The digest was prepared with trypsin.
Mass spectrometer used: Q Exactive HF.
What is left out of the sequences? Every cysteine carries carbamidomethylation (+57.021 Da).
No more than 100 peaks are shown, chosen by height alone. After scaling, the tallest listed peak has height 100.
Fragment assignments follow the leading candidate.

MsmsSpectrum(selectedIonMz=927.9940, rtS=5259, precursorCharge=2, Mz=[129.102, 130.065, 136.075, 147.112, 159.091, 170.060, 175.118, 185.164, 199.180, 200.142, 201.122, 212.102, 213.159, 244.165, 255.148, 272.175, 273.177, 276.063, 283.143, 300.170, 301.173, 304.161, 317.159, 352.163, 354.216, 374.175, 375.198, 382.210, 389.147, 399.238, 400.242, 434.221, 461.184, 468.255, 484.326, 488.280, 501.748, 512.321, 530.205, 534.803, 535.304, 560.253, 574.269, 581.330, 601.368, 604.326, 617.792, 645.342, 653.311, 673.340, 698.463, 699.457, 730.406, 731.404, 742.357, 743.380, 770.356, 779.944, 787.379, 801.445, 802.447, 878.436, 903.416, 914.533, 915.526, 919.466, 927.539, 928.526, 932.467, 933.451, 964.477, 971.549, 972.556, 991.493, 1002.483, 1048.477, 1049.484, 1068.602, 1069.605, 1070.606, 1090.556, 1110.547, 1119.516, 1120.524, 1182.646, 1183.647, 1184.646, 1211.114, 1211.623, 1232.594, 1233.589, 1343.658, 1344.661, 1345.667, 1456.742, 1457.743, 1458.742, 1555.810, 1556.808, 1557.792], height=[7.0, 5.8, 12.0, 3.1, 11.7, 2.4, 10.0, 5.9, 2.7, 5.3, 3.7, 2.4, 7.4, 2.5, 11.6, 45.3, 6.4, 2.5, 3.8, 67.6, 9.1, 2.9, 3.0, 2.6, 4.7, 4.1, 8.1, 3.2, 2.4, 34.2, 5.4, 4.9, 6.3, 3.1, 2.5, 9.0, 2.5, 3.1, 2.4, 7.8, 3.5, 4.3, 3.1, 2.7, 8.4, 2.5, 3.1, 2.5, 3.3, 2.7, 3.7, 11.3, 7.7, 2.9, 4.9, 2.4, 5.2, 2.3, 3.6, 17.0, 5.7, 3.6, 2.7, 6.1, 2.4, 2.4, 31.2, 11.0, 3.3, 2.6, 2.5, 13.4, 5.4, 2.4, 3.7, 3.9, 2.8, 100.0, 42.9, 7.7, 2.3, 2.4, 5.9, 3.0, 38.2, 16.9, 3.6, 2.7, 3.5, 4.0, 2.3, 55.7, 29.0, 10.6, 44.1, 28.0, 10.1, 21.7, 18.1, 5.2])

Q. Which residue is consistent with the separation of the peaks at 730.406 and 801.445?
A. That is a gap of 71.039, so it matches alanine (A) (residue mass 71.037).

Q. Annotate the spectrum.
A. 1068.602 -> y10 | 300.170 -> b2 | 1343.658 -> y12 | 272.175 -> a2 | 1456.742 -> y13 | 1069.605 -> y10 M+1 | 399.238 -> b3 | 1344.661 -> y12 M+1 | 1457.743 -> y13 M+1 | 1555.810 -> y14 | 1556.808 -> y14 M+1 | 801.445 -> y7 | 971.549 -> y9 | 159.091 -> immonium W | 1345.667 -> y12 M+2 | 1458.742 -> y13 M+2 | 175.118 -> y1 | 301.173 -> b2 M+1 | 488.280 -> y4 | 601.368 -> y5 | 375.198 -> y3 | 534.803 -> y10²⁺ | 730.406 -> y6 | 1070.606 -> y10 M+2 | 213.159 -> internal-LV | 273.177 -> a2 M+1 | 914.533 -> y8 | 185.164 -> internal-LV-CO | 802.447 -> y7 M+1 | 972.556 -> y9 M+1 | 400.242 -> b3 M+1 | 770.356 -> b6-NH3 | 787.379 -> b6 | 535.304 -> y10²⁺ M+1 | 512.321 -> b4 | 304.161 -> y2 | 731.404 -> y6 M+1 | 581.330 -> internal-PGLAEI | 484.326 -> a4 | 276.063 -> internal-CN[Deamidated] | 389.147 -> internal-LCN[Deamidated]

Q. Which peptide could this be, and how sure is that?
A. WLVLCN[Deamidated]PGLAEIIAER [secure]